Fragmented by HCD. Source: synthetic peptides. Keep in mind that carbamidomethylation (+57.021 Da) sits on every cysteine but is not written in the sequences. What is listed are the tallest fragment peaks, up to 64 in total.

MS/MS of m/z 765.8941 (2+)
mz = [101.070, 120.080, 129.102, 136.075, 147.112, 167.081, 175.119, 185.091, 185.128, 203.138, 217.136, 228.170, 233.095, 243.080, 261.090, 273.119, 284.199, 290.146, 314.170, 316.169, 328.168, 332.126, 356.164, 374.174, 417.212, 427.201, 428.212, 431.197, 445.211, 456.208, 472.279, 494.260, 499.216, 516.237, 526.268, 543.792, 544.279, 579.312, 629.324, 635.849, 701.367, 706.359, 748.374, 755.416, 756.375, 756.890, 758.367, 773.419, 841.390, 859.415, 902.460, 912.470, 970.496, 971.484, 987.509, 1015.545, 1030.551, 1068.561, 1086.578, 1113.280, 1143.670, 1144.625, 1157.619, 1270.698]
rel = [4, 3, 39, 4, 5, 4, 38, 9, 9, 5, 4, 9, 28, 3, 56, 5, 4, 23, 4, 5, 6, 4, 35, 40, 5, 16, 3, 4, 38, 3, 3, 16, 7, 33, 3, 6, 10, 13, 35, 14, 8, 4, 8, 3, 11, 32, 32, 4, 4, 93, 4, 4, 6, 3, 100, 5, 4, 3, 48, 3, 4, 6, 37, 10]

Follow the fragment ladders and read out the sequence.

Precursor: m/z 765.8941; charge: 2+; neutral mass: 1529.774 Da.

With water plus a proton (19.018) as the starting point, the y ladder from the C-terminus reads:
y1 175.119: +156.101 = R
y2 290.146: +115.027 = D
y4 516.237: +226.091 = possibly E + P
y5 629.324: +113.087 = L/I
y6 758.367: +129.043 = E
y7 859.415: +101.048 = T
y8 987.509: +128.094 = K
y9 1086.578: +99.069 = V
y10 1157.619: +71.041 = A
y11 1270.698: +113.079 = L/I
Delta (MH+ - last y): 260.08 = possibly E + M

Stepping through the b ions from the N-terminus, beginning from a proton (1.007):
b2 261.090: +260.083 = possibly E + M
b3 374.174: +113.084 = L/I
b4 445.211: +71.037 = A
b5 544.279: +99.068 = V
b7 773.419: +229.140 = possibly K + T
b8 902.460: +129.041 = E
b9 1015.545: +113.085 = L/I

These singly charged ions give only part of the sequence: {260.083}LAVKTEL{226.091}DR. L is written for L/I.

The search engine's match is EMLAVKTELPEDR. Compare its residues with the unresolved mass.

- EM: calculated 260.083, observed 260.083
- PE: calculated 226.095, observed 226.091
Its calculated mass is 1529.776 Da, and the precursor gives 1529.774.

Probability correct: 99%
Peak annotations: 987.509 [y8+], 859.415 [y7+], 261.090 [b2+], 1086.578 [y9+], 374.174 [b3+], 175.119 [y1+], 445.211 [b4+], 1157.619 [y10+], 356.164 [b3-H2O+], 629.324 [y5+], 516.237 [y4+], 756.890 [p-H2O++], 758.367 [y6+], 233.095 [a2+], 290.146 [y2+], 427.201 [b4-H2O+], 494.260 [y8++], 635.849 [y11++], 579.312 [y10++], 544.279 [b5+], 1270.698 [y11+], 228.170 [internal VK], 185.128 [internal LA], 701.367 [y12++], 499.216 [y4-NH3+], 543.792 [y9++], 273.119 [y2-NH3+], 316.169 [internal MLA], 1015.545 [b9+], 902.460 [b8+], 284.199 [internal LAV], 773.419 [b7+], 1068.561 [y9-H2O+], 526.268 [b5-H2O+], 472.279 [internal KTEL], 243.080 [b2-H2O+], 755.416 [b7-H2O+]